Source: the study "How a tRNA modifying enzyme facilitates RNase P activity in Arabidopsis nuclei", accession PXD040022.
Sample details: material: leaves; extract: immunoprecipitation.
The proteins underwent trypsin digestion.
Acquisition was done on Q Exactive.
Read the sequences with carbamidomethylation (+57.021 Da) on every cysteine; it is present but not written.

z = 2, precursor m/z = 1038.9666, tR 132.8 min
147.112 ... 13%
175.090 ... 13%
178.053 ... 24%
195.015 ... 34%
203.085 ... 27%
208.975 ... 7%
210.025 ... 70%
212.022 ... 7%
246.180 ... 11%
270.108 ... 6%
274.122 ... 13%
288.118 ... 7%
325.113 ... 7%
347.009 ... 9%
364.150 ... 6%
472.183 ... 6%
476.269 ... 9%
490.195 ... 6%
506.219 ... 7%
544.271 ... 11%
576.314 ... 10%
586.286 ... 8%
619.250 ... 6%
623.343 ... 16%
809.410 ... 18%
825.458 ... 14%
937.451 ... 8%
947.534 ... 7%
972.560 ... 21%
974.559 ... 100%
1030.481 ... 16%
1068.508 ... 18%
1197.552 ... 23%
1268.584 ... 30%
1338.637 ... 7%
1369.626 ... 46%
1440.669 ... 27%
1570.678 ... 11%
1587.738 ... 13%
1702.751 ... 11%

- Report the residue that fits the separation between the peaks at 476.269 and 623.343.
  Subtraction gives 147.074, which matches the residue mass of phenylalanine (F) (147.068).

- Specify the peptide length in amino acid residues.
  It has 19 residues.

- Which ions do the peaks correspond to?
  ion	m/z
y1	147.112
a2	175.090
b2	203.085
y2	246.180
ATD-H2O internal	270.108
b3	274.122
ATD internal	288.118
TDF internal	364.150
b5-H2O	472.183
y4	476.269
b5	490.195
b6-H2O	619.250
y5	623.343
y7	809.410
y8	937.451
y9	1068.508
y10	1197.552
y11	1268.584
y12	1369.626
y13	1440.669
y14-NH3	1570.678
y14	1587.738
y15	1702.751

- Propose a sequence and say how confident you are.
  AMATDFATAEMQGEFTEVK, 0.99

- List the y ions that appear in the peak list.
  y1, y2, y4, y5, y7, y8, y9, y10, y11, y12, y13, y14 and y15.